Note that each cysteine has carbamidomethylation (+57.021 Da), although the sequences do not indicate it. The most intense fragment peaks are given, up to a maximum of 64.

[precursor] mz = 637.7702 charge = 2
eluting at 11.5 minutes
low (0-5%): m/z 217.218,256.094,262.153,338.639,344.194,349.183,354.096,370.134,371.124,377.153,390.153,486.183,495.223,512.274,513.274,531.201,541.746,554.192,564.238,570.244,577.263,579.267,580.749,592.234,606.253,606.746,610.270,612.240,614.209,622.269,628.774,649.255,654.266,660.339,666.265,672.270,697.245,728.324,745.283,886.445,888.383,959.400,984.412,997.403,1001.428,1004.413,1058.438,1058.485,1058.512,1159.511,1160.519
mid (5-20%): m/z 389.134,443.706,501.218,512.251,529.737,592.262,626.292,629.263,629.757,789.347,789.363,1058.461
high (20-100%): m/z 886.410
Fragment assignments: {"b3-H2O+": 256.094, "y2+": 262.153, "y3+": 349.183, "b4-H2O+": 371.124, "b4+": 389.134, "y7++": 443.706, "b5+": 486.183, "y4-NH3+": 495.223, "y8++": 501.218, "y4+": 512.251, "y9++": 529.737, "y5+": 626.292, "parent-H2O++": 628.774, "parent-NH3++": 629.263, "b6+": 649.255, "b7-H2O+": 745.283, "y6+": 789.347, "y7+": 886.410, "y8-NH3+": 984.412, "y8+": 1001.428, "y9+": 1058.461, "y10+": 1159.511, "y10+ isotope": 1160.519}
Rank 1: N[Deamidated]TGDPYNYSSR (confident)
Modifications: deamidation on N1
Formula: C53H75N15O22
Mass error: +3.7 ppm
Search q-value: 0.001
From protein: Cell wall protein RHD3 (BOH78_0637, A0A099P556)
Location: 120-130
Order not shown by the fragments: S10-R11

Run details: The study covers Pichia kudriavzevii and Pichia kluyveri. The sample: material: cells from culture; treatment: mono-culture. Enzyme used for proteolysis: trypsin. Spectra from timsTOF Pro.